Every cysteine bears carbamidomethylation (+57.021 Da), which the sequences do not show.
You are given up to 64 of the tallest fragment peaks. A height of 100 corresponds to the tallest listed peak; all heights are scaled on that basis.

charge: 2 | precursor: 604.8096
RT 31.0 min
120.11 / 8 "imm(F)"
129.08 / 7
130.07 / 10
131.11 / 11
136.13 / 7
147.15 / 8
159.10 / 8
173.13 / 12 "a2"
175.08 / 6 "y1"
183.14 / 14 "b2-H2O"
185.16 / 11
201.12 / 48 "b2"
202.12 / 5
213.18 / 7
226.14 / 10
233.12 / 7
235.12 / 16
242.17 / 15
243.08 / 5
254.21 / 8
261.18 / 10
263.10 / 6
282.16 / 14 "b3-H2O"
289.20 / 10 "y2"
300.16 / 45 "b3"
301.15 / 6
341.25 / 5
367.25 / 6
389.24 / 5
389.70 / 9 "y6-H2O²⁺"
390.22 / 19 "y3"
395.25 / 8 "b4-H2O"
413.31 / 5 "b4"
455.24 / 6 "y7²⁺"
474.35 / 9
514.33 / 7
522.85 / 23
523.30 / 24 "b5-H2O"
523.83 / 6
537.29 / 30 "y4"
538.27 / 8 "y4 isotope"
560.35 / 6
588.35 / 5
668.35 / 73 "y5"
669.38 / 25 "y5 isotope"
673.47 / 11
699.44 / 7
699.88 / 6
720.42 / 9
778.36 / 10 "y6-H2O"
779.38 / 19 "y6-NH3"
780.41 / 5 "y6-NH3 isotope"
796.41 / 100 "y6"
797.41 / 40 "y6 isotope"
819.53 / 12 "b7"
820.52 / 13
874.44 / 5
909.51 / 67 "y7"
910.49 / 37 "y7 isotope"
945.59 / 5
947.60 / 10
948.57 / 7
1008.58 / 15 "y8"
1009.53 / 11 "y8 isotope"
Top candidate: EAVIQMFTNR (confidence 0.99)
PTMs: none; Elemental formula: C52H85N15O16S; Calculated monoisotopic mass: 1207.6019 Da; Error: +2.2 ppm; Protein match: DUF1059 domain-containing protein (Nmar_0014, A9A505); Residues: 61-70; Taxon: Nitrosopumilus maritimus

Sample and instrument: The sample was taken from Nitrosopumilus maritimus SCM1. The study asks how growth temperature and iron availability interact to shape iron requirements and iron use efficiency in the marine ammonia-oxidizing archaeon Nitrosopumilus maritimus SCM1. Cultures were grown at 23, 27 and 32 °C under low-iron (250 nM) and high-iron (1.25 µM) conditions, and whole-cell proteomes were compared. Recorded for this sample: strain: SCM1; material: whole cells; medium: trace metal clean medium with 1 mM ammonia. Proteins were subjected to digestion with trypsin. The data come from Orbitrap Fusion. Fragment m/z values are accurate only to about 0.5.